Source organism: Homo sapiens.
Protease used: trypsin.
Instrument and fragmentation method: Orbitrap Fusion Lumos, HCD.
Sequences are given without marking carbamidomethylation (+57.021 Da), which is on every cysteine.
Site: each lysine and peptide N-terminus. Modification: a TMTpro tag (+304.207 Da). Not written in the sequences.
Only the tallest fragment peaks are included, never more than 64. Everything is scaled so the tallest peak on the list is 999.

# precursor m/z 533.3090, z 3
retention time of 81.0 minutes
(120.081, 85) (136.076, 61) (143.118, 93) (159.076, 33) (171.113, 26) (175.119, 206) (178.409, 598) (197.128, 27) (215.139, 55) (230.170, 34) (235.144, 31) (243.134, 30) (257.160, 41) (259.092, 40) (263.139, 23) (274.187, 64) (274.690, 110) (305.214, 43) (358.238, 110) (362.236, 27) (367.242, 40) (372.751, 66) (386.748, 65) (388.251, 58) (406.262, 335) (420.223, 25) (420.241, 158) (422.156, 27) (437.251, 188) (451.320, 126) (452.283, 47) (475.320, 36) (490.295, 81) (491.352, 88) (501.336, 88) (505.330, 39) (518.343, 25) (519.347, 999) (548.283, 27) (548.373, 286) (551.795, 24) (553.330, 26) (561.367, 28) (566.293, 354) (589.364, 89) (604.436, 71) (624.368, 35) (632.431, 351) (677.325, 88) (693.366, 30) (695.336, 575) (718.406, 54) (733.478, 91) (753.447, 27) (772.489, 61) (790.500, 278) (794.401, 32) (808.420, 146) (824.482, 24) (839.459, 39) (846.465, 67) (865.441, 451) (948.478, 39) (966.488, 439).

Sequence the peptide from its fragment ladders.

The precursor, m/z 533.3090 with charge state 3+, has neutral mass 1596.905 Da.

y series, read from the C-terminus, starting from water plus a proton (19.018):
y1 175.119: +156.101 = R
y2 274.187: +99.068 = V
y3 437.251: +163.064 = Y
y4 566.293: +129.042 = E
y5 695.336: +129.043 = E
y6 808.420: +113.084 = L/I
y7 865.441: +57.021 = G
y8 966.488: +101.047 = T
The last y ion falls 631.42 short of MH+, which corresponds to an open gap

b series read N-terminus first; origin at a proton (1.007):
b1 406.262: +405.255 = T with the terminal +304.21
b2 519.347: +113.085 = L/I
b3 632.431: +113.084 = L/I
b4 733.478: +101.047 = T
b5 790.500: +57.022 = G

The peptide comes out as TLITGLEEYVR, calculated mass 1596.905 Da. The masses do not tell L from I, so that choice is not read from the ladders.

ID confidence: confident, 99%
Peak annotations: 136.076 immonium Y; 143.118 internal GL-CO; 159.076 internal TG; 171.113 internal GL; 175.119 y1; 197.128 internal IT-H2O; 215.139 internal IT; 235.144 internal YV-CO; 243.134 internal LE; 257.160 y2-NH3; 259.092 internal EE; 263.139 internal YV; 274.187 y2; 305.214 cleaved tag; 406.262 b1; 420.223 y3-NH3; 422.156 internal EEY; 437.251 y3; 491.352 a2; 501.336 b2-H2O; 519.347 b2; 548.283 y4-H2O; 566.293 y4; 604.436 a3; 632.431 b3; 677.325 y5-H2O; 695.336 y5; 733.478 b4; 772.489 b5-H2O; 790.500 b5; 808.420 y6; 865.441 y7; 948.478 y8-H2O; 966.488 y8